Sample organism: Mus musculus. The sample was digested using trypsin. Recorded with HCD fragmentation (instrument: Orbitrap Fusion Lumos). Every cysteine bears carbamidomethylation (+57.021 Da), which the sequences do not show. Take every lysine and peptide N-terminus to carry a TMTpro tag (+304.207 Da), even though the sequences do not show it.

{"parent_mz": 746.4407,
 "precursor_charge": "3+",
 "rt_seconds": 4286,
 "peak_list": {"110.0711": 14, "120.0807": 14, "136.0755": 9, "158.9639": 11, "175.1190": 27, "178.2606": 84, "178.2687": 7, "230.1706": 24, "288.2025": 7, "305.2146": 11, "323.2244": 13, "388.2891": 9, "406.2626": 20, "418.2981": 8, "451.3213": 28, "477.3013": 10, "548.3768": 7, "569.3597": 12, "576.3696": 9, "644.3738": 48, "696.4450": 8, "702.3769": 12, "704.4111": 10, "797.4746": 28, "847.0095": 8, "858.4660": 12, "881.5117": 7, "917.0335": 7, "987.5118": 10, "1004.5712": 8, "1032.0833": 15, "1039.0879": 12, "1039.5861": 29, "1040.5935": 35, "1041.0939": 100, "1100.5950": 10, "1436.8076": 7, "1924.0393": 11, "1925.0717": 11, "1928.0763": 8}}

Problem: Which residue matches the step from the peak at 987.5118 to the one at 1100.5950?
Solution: Delta = 113.0832; match: leucine or isoleucine (L/I) (residue mass 113.0841).

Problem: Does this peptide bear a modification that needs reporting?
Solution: Negative.

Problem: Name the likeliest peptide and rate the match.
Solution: TAVEKLEVDVIQER [99%]

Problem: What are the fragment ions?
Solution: 175.1190 -> y1, 644.3738 -> y5, 858.4660 -> y7, 987.5118 -> y8, 1100.5950 -> y9, 406.2626 -> b1, 477.3013 -> b2, 576.3696 -> b3, 569.3597 -> b5^2+, 797.4746 -> b9^2+, 847.0095 -> b10^2+, 548.3768 -> a3, 305.2146 -> whole tag

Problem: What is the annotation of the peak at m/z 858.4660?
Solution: m/z 858.4660, ion y7, the last 7 residues (VDVIQER), charge 1+.

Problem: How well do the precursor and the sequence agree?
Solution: theoretical_mz=746.4381; error=+3.5 ppm.